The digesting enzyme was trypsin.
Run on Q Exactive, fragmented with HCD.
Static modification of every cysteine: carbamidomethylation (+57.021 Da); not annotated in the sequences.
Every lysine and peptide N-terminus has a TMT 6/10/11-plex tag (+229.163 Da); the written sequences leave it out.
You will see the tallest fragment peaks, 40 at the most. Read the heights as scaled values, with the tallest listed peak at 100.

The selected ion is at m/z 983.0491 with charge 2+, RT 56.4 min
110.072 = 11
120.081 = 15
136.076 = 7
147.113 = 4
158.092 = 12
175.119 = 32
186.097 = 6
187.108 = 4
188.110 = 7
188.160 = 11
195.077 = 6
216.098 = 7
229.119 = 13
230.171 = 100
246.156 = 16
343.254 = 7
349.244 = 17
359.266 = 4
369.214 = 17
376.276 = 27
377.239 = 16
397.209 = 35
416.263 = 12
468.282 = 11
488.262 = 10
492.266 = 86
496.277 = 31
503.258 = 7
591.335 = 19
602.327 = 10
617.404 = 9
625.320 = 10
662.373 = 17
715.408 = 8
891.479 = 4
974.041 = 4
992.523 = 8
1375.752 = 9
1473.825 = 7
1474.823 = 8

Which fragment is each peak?
175.119 → y1 +R
416.263 → y3 +QL
1473.825 → y13
377.239 → b1 +F
492.266 → b2 +D
591.335 → b3 +V
662.373 → b4 +A
891.479 → b6 +TQ
992.523 → b7 +T
158.092 → y1-NH3
349.244 → a1
974.041 → parent-H2O^2
120.081 → immonium F
230.171 → cleaved tag
1474.823 → y13+i

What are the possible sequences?
FDVATQTLLTTEQLR
Assignment confidence: 99%

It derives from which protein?
Alanine--tRNA ligase, mitochondrial (Aars2, Q14CH7), residues 659 to 673.

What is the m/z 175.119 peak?
The ion y1 gives the peak at m/z 175.119; it corresponds to the last residue (R), charge 1+.